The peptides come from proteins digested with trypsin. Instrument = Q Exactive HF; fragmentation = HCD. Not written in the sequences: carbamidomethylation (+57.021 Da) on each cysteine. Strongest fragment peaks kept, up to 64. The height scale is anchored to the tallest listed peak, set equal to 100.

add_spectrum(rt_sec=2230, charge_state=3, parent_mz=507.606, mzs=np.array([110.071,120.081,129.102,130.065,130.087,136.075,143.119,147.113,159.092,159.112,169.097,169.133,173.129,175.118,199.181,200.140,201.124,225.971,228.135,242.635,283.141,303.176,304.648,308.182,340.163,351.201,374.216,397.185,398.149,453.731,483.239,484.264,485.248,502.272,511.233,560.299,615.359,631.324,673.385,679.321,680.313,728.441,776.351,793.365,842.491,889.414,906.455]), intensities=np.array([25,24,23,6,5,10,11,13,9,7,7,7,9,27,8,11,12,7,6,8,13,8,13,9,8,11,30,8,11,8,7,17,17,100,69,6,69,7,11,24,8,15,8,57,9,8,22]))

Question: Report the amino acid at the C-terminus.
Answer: R, arginine.

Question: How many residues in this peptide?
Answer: Its length is 13 residues.

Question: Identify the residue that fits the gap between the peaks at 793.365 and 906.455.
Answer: The residue mass of leucine or isoleucine (L/I) is 113.084, which matches the gap of 113.090.

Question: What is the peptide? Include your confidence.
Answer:
  HEMLPANLLQAQR (99%)

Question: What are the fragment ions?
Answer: y4 = 502.272; b4 = 511.233; y5 = 615.359; b7 = 793.365; y3 = 374.216; y1 = 175.118; immonium H = 110.071; b6 = 679.321; b8 = 906.455; y4-NH3 = 485.248; y4-H2O = 484.264; y6 = 728.441; internal-PAN = 283.141; b5^2 = 304.648; internal-NL-CO = 200.140; b3 = 398.149; y7 = 842.491; y5^2 = 308.182; b8-NH3 = 889.414; y2 = 303.176; b6^2 = 340.163; b7^2 = 397.185; b8^2 = 453.731; b7-NH3 = 776.351; a4 = 483.239; internal-PA = 169.097; internal-NL = 228.135

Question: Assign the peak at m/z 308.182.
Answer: The signal at m/z 308.182 is annotated y5^2: the last 5 residues (LQAQR), charge 2+.